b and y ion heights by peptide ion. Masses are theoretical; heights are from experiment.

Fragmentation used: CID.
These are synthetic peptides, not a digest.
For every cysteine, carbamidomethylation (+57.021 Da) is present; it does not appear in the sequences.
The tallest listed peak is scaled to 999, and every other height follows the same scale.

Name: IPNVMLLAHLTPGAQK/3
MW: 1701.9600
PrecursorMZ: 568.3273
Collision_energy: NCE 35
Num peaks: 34
211.144 52 b2
275.171 5 y2
301.169 5 y6^2
325.187 28 b3
403.230 24 y4
424.255 62 b4
426.240 163 y8^2
461.759 62 y9^2
495.284 263 b9^2
500.283 230 y5
518.301 45 y10^2
551.826 157 b10^2
555.296 74 b5
574.843 70 y11^2
601.330 229 y6
602.350 157 b11^2
640.363 500 y12^2
668.380 30 b6
679.387 24 b13^2
689.897 205 y13^2
714.414 239 y7
746.919 696 y14^2
778.935 69 b15^2
781.464 23 b7
795.445 999 y15^2
851.473 61 y8
852.501 64 b8
922.510 16 y9
989.560 75 b9
1035.595 31 y10
1102.644 7 b10
1148.679 5 y11
1203.692 30 b11
1279.719 2 y12

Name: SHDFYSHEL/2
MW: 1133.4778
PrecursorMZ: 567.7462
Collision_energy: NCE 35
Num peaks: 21
225.098 321 b2
243.121 87 y4^2
244.100 13 b4^2
261.145 17 y2
340.125 118 b3
369.148 2 b6^2
398.187 66 y6^2
398.203 66 y3
437.678 212 b7^2
485.235 124 y4
487.194 72 b4
502.199 999 b8^2
524.230 146 y8^2
648.299 80 y5
650.257 75 b5
737.289 47 b6
795.367 166 y6
874.348 93 b7
910.394 479 y7
1003.390 6 b8
1047.453 1 y8

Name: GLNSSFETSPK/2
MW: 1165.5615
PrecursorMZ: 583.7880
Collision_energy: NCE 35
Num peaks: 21
171.113 40 b2
244.166 334 y2
281.148 5 y5^2
285.156 94 b3
331.198 407 y3
372.188 140 b4
398.198 9 y7^2
432.245 224 y4
459.220 154 b5
498.735 999 y9^2
555.277 218 y10^2
561.288 306 y5
606.288 57 b6
708.356 553 y6
735.331 113 b7
795.388 481 y7
836.378 275 b8
882.420 486 y8
923.411 298 b9
996.463 558 y9
1020.463 62 b10

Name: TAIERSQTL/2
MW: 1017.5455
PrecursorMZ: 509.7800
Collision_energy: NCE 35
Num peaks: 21
173.092 212 b2
233.150 365 y2
286.164 132 b5^2
286.176 132 b3
302.674 3 y5^2
361.208 24 y3
367.196 1 y6^2
393.709 54 b7^2
415.219 237 b4
423.738 999 y7^2
444.233 997 b8^2
448.240 93 y4
459.256 38 y8^2
571.320 160 b5
604.341 179 y5
658.352 67 b6
733.384 555 y6
786.410 609 b7
846.468 643 y7
887.458 122 b8
917.505 9 y8

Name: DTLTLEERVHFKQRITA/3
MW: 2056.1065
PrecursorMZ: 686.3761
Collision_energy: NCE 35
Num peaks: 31
217.082 32 b2
304.187 5 y3
330.166 27 b3
431.214 49 b4
432.259 61 y7^2
460.288 39 y4
500.788 27 y8^2
529.280 28 b9^2
544.298 19 b5
550.322 33 y9^2
588.346 103 y5
628.373 524 y10^2
671.344 100 b11^2
716.441 138 y6
735.391 62 b12^2
757.415 408 y12^2
799.420 18 b13^2
802.383 22 b7
813.957 543 y13^2
863.510 129 y7
864.481 999 y14^2
877.471 33 b14^2
921.023 349 y15^2
934.013 35 b15^2
958.484 26 b8
971.547 28 y16^2
984.537 36 b16^2
1000.569 32 y8
1057.552 55 b9
1099.637 14 y9
1194.611 18 b10

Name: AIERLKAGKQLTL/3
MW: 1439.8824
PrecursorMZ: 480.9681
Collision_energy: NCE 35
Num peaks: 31
185.128 129 b2
233.150 151 y2
235.640 15 b4^2
301.697 3 y5^2
314.171 22 b3
330.208 4 y6^2
346.234 9 y3
365.727 140 y7^2
420.259 37 b8^2
429.774 30 y8^2
470.272 60 b4
474.292 1 y4
484.306 51 b9^2
486.316 20 y9^2
548.335 147 b10^2
564.367 416 y10^2
583.356 160 b5
602.387 46 y5
628.888 999 y11^2
655.401 987 b12^2
659.409 219 y6
685.430 183 y12^2
711.451 268 b6
730.446 378 y7
782.488 29 b7
839.510 8 b8
858.541 11 y8
967.605 13 b9
971.625 4 y9
1095.663 1 b10
1127.726 1 y10

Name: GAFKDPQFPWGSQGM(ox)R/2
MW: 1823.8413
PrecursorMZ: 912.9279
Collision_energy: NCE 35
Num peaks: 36
276.134 43 b3
322.154 1 y2
379.176 11 y3
404.229 71 b4
446.222 4 b8^2
494.748 1 b9^2
507.234 16 y4
519.256 518 b5
541.248 11 y9^2
594.266 25 y5
605.277 2 y10^2
616.298 55 b11^2
616.309 55 b6
651.288 64 y6
653.803 53 y11^2
711.317 21 y12^2
744.367 77 b7
752.354 1 b14^2
775.364 150 y13^2
825.872 5 b15^2
837.367 39 y7
848.899 96 y14^2
891.436 423 b8
934.420 490 y8
988.489 14 b9
1081.488 139 y9
1174.568 65 b10
1209.547 21 y10
1231.589 18 b11
1306.600 999 y11
1318.621 22 b12
1421.627 206 y12
1446.680 28 b13
1503.702 13 b14
1549.722 8 y13
1650.737 25 b15

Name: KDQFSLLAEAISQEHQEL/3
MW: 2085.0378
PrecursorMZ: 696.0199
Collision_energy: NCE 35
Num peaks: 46
244.129 6 b2
260.132 1 b4^2
261.145 10 y2
328.156 1 y5^2
360.190 2 b6^2
372.188 12 b3
389.203 20 y3
392.185 8 y6^2
416.732 8 b7^2
435.701 34 y7^2
452.250 55 b8^2
492.243 32 y8^2
516.772 44 b9^2
519.256 47 b4
526.262 101 y4
527.762 39 y9^2
552.290 137 b10^2
592.283 12 y10^2
606.288 13 b5
608.832 145 b11^2
627.802 52 y11^2
652.348 316 b12^2
655.305 193 y5
684.344 132 y12^2
716.378 147 b13^2
719.372 28 b6
780.899 154 b14^2
783.363 114 y6
784.402 45 y14^2
832.456 49 b7
849.428 202 b15^2
857.936 9 y15^2
870.395 270 y7
903.493 39 b8
913.458 171 b16^2
977.979 999 b17^2
983.479 65 y8
1032.536 35 b9
1054.516 23 y9
1103.573 105 b10
1183.559 8 y10
1216.657 22 b11
1254.596 4 y11
1303.689 6 b12
1367.680 1 y12
1560.790 1 b14

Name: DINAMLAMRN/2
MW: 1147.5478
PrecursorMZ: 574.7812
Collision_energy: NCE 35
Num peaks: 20
229.118 59 b2
289.162 133 y2
343.161 70 b3
368.186 7 y6^2
414.198 146 b4
420.202 248 y3
460.726 76 y8^2
491.239 305 y4
508.754 999 b9^2
517.268 99 y9^2
545.239 255 b5
604.324 241 y5
658.323 272 b6
729.360 236 b7
735.364 198 y6
806.401 73 y7
860.400 120 b8
920.444 128 y8
1016.502 416 b9
1033.528 3 y9

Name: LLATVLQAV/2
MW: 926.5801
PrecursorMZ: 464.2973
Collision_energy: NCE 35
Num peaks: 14
189.123 12 y2
227.175 485 b2
298.213 3 b3
317.182 18 y3
399.260 19 b4
430.266 43 y4
498.329 42 b5
529.334 13 y5
611.413 24 b6
630.382 8 y6
701.419 999 y7
739.471 20 b7
810.508 39 b8
814.503 31 y8

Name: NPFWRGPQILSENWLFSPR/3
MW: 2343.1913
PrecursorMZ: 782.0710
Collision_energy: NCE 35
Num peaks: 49
253.640 2 y4^2
272.172 77 y2
310.182 2 y5^2
351.180 3 b5^2
359.171 316 b3
359.204 316 y3
403.221 8 y6^2
428.217 5 b7^2
460.243 8 y7^2
492.246 62 b8^2
506.272 365 y4
545.251 17 b4
548.788 145 b9^2
568.280 16 y9^2
605.330 233 b10^2
619.356 294 y5
624.822 22 y10^2
648.846 76 b11^2
681.364 19 y11^2
701.352 48 b5
713.367 114 b12^2
745.394 40 y12^2
758.373 53 b6
770.389 256 b13^2
793.920 18 y13^2
805.436 146 y6
822.431 39 y14^2
855.426 113 b7
863.428 356 b14^2
900.481 90 y15^2
919.478 333 y7
919.970 333 b15^2
983.485 45 b8
993.505 999 b16^2
993.521 999 y16^2
1048.521 99 y8
1067.055 160 y17^2
1085.547 21 b18^2
1096.569 69 b9
1115.581 14 y18^2
1135.553 266 y9
1209.653 37 b10
1248.637 61 y10
1296.685 8 b11
1361.721 11 y11
1425.727 13 b12
1539.770 5 b13
1586.833 1 y13
1725.850 3 b14

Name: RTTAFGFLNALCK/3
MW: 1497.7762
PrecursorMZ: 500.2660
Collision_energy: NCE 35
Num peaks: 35
147.113 51 y1
215.624 10 b4^2
246.136 5 y4^2
258.156 9 b2
289.158 26 b5^2
303.157 110 y5^2
307.143 217 y2
317.669 57 b6^2
359.699 223 y6^2
391.203 423 b7^2
420.228 345 y3
430.241 99 b4
433.234 223 y7^2
447.745 999 b8^2
461.744 151 y8^2
491.265 307 y4
504.767 12 b9^2
535.279 26 y9^2
540.285 758 b10^2
570.797 11 y10^2
577.309 121 b5
596.827 346 b11^2
605.308 779 y5
621.321 5 y11^2
634.331 244 b6
676.843 557 b12^2
718.392 292 y6
781.399 467 b7
865.460 24 y7
894.483 78 b8
922.482 28 y8
1008.526 1 b9
1069.550 1 y9
1079.563 10 b10
1192.647 3 b11

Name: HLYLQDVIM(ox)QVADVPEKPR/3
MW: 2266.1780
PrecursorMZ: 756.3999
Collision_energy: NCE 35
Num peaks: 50
251.150 100 b2
264.152 2 b4^2
265.158 3 y4^2
272.172 43 y2
313.685 73 y5^2
328.182 10 b5^2
363.219 88 y6^2
385.695 18 b6^2
400.267 78 y3
414.214 50 b3
420.732 5 y7^2
435.229 17 b7^2
456.251 39 y8^2
491.771 37 b8^2
505.785 23 y9^2
527.298 65 b4
529.309 56 y4
565.289 64 b9^2
626.362 549 y5
629.318 101 b10^2
643.332 188 y11^2
655.356 99 b5
678.853 164 b11^2
699.874 113 y12^2
714.371 60 b12^2
725.430 280 y6
749.408 18 y13^2
770.383 80 b6
806.922 53 y14^2
821.419 22 b14^2
840.457 179 y7
869.452 210 b7
870.951 139 y15^2
911.495 310 y8
927.493 203 y16^2
934.467 15 b16^2
982.536 198 b8
998.514 48 b17^2
1009.025 999 y17^2
1065.567 244 y18^2
1129.571 69 b9
1138.621 49 y10
1257.630 52 b10
1285.657 27 y11
1356.698 15 b11
1398.741 5 y12
1427.735 9 b12
1542.762 31 b13
1612.836 1 y14
1641.830 11 b14

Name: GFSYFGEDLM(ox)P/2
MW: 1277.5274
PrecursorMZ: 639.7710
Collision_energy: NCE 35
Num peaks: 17
205.097 9 b2
263.106 100 y2
292.129 21 b3
376.190 97 y3
455.193 64 b4
491.217 274 y4
602.261 258 b5
620.260 55 y5
659.282 37 b6
677.281 325 y6
788.325 357 b7
824.349 317 y7
903.352 46 b8
987.413 41 y8
1016.436 198 b9
1074.445 12 y9
1163.471 999 b10